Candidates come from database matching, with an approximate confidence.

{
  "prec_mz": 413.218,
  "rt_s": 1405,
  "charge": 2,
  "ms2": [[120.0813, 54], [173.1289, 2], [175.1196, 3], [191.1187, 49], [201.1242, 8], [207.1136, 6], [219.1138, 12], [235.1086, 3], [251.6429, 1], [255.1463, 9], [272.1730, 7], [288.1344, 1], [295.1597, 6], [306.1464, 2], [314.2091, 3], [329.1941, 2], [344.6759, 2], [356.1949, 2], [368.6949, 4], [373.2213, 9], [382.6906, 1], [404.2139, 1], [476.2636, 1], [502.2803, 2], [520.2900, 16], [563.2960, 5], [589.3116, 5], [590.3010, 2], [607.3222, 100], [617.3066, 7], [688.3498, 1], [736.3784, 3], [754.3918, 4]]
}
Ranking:
  AFSFTPR 0.99
PTMs: none
Formula: C39H56N10O10
Monoisotopic mass: 824.4181 Da
Labelled peaks:
  120.0813 F immonium
  175.1196 y(1)
  191.1187 a(2)
  207.1136 internal FS-28
  219.1138 b(2)
  235.1086 internal FS
  251.6429 y(4)-18(2+)
  255.1463 y(2)-17
  272.1730 y(2)
  288.1344 b(3)-18
  295.1597 y(5)-18(2+)
  306.1464 b(3)
  356.1949 y(3)-17
  368.6949 y(6)-18(2+)
  373.2213 y(3)
  404.2139 p-18(2+)
  502.2803 y(4)-18
  520.2900 y(4)
  589.3116 y(5)-18
  590.3010 y(5)-17
  607.3222 y(5)
  736.3784 y(6)-18
  754.3918 y(6)

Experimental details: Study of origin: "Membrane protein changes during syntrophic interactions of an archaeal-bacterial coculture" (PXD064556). Species in the dataset: Nitratidesulfovibrio vulgaris str. Hildenborough and Methanococcus maripaludis S2. Recorded for this sample: material: whole cells; medium: CCMA medium, anaerobic, 37 °C; time: stationary phase. The sample was digested using trypsin. Instrument: Orbitrap Exploris 480; fragmentation: HCD.